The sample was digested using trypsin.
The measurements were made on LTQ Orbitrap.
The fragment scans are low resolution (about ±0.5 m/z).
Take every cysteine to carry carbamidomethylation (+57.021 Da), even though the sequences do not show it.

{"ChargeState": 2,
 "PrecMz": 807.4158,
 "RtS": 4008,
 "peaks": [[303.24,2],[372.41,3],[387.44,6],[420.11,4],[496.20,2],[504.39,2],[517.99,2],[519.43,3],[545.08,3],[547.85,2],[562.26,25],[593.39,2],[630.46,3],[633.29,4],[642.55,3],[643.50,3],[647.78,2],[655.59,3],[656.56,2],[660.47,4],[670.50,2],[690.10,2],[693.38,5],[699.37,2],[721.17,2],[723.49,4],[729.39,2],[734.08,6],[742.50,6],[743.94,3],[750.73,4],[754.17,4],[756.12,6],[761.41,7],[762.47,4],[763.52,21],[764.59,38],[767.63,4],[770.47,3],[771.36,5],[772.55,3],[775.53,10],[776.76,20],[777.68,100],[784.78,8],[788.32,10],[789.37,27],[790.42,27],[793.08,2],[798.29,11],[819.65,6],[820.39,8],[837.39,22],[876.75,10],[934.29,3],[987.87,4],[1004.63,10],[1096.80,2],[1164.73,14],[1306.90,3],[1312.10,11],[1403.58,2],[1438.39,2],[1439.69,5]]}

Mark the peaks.
777.68 y7
876.75 y8
1004.63 y9
1164.73 y10
1312.10 y11
303.24 b3
837.39 b7
820.39 b7-17
798.29 parent-18(2+)

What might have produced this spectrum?
NGMFCQVPSSLIVR[Label:13C(6)] (0.99)

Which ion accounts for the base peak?
The signal at m/z 777.68 corresponds to y7, namely the last 7 residues (PSSLIVR), charge 1+.

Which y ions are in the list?
y7, y8, y9, y10 and y11.

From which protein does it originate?
Exosome complex component RRP4 (RRP4, P38792), residues 196 to 209.

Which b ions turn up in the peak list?
b3 and b7.